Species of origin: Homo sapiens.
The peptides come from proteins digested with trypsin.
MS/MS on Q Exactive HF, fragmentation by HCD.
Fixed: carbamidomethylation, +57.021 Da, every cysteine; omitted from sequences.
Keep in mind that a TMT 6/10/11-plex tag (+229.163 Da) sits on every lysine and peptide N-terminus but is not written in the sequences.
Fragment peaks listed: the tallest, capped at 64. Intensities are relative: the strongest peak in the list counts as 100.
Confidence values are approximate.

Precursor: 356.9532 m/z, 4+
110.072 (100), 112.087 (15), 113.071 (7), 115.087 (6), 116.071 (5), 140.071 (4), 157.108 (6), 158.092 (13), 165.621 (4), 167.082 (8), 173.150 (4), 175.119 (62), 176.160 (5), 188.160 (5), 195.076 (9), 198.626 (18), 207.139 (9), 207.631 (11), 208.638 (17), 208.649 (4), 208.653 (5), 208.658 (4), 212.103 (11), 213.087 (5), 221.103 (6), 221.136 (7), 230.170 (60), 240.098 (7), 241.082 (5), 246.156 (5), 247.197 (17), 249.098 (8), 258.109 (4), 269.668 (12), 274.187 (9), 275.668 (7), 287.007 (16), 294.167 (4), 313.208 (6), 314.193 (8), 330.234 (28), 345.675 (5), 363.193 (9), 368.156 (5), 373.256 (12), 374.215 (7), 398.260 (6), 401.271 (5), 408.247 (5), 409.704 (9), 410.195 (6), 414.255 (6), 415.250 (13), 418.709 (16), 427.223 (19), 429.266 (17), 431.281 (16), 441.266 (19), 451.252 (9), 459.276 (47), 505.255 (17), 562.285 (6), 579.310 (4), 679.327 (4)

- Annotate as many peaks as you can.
  110.072: imm. H
175.119: y1
230.170: tag ion
459.276: b2
330.234: a1
441.266: b2-H2O
427.223: y6++
418.709: y6-NH3++
431.281: a2
112.087: imm. R-NH3
158.092: y1-NH3
363.193: y5++
451.252: y3-NH3
314.193: y2-NH3
240.098: int. QE-H2O
313.208: y2-H2O
157.108: y1-H2O
258.109: int. QE
294.167: int. HR
579.310: y4-NH3

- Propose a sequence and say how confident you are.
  {"QTLQEQHRR": "98%"}

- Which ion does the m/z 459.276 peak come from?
  m/z 459.276 represents b2, namely the first 2 residues (QT), charge 1+.